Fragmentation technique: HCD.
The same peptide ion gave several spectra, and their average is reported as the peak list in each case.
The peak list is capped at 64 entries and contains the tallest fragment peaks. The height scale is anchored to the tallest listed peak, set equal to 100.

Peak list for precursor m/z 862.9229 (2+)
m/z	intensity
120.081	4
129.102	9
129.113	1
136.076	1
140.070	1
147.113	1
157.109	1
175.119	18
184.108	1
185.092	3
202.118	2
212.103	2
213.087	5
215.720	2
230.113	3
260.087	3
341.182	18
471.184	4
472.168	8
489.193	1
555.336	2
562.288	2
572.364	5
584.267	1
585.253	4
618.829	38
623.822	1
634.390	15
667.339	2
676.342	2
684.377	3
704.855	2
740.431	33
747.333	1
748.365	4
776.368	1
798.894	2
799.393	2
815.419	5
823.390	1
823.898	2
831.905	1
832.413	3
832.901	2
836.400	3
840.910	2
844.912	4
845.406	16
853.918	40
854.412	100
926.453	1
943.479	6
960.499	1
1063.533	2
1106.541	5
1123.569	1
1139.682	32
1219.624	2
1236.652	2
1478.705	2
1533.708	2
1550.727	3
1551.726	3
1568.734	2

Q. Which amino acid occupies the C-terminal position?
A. Arginine (R).

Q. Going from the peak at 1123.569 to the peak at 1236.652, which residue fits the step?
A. The gap equals 113.083 and corresponds to leucine or isoleucine (L/I), which has a residue mass of 113.084.

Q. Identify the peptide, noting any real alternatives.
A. QTSGDLYQMEQIRR 0.99

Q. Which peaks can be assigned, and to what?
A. 129.11 = imm R, 136.08 = imm Y, 157.11 = y1-H2O, 175.12 = y1, 202.12 = a2, 212.10 = b2-H2O, 213.09 = b2-NH3, 230.11 = b2, 260.09 = int(SGD), 471.18 = b5-H2O, 472.17 = b5-NH3, 489.19 = b5, 555.34 = y4-NH3, 562.29 = y8^2, 572.36 = y4, 584.27 = b6-H2O, 585.25 = b6-NH3, 618.83 = y9^2, 667.34 = y10-H2O^2, 676.34 = y10^2, 684.38 = y5-NH3, 704.86 = y11^2, 747.33 = b7-H2O, 748.37 = y12^2, 798.89 = y13^2, 799.39 = y13^2 isotope, 815.42 = y6-NH3, 853.92 = p-H2O^2, 854.41 = p-NH3^2, 943.48 = y7-NH3, 960.50 = y7, 1106.54 = y8-NH3, 1123.57 = y8, 1219.62 = y9-NH3, 1236.65 = y9, 1478.71 = y12-NH3, 1533.71 = b13-NH3, 1550.73 = b13, 1551.73 = b13 isotope

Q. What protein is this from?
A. N-acetylneuraminate lyase (nanA, P0A6L4), residues 166 to 179.

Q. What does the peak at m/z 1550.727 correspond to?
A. What appears at m/z 1550.727 is b13, namely the first 13 residues (QTSGDLYQMEQIR), charge 1+.

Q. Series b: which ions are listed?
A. b2, b5 and b13.

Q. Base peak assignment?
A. It is p-NH3^2 at m/z 854.412: the whole peptide after loss of ammonia.